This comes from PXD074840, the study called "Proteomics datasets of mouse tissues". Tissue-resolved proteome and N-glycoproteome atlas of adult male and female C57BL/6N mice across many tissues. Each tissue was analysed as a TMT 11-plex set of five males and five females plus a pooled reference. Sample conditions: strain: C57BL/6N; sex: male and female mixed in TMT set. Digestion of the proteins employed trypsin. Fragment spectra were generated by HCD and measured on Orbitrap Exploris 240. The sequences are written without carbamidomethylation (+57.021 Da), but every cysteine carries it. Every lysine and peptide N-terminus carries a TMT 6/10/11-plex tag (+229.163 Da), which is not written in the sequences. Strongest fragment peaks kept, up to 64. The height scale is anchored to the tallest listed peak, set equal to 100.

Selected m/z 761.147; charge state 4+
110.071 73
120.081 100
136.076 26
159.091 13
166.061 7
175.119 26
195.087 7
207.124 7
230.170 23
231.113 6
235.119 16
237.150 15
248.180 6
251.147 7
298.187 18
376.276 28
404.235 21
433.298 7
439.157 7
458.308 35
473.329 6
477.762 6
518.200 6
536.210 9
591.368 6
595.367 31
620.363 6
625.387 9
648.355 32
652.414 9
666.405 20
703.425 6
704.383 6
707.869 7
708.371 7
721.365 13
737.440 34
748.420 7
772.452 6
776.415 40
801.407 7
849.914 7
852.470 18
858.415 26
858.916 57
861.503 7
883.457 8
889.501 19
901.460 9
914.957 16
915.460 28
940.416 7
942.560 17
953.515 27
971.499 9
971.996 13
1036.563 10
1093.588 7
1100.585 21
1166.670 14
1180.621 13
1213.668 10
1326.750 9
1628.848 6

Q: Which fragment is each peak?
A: 120.081: imm. F | 110.071: imm. H | 776.415: b5 | 458.308: y4 | 737.440: y7 | 648.355: b4 | 595.367: y5 | 915.460: b15²⁺+i | 953.515: y9 | 175.119: y1 | 858.415: b14²⁺ | 230.170: tag ion | 404.235: b2 | 1100.585: y10 | 666.405: y6 | 889.501: b6 | 852.470: y8 | 298.187: y5²⁺ | 235.119: internal-PH | 914.957: b15²⁺ | 1180.621: b9 | 971.996: b16²⁺+i | 1036.563: b7 | 1213.668: y11 | 536.210: internal-PHGED | 971.499: b16²⁺ | 1326.750: y12 | 207.124: internal-PH-CO | 439.157: internal-HGED | 748.420: a5 | 708.371: b11²⁺+i | 861.503: a6 | 707.869: b11²⁺ | 195.087: internal-HG | 1093.588: b8 | 620.363: a4

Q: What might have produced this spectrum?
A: SSPFQLFGSPHGEDLLFTDAAHGLLR (99%)

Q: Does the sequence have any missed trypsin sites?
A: None present.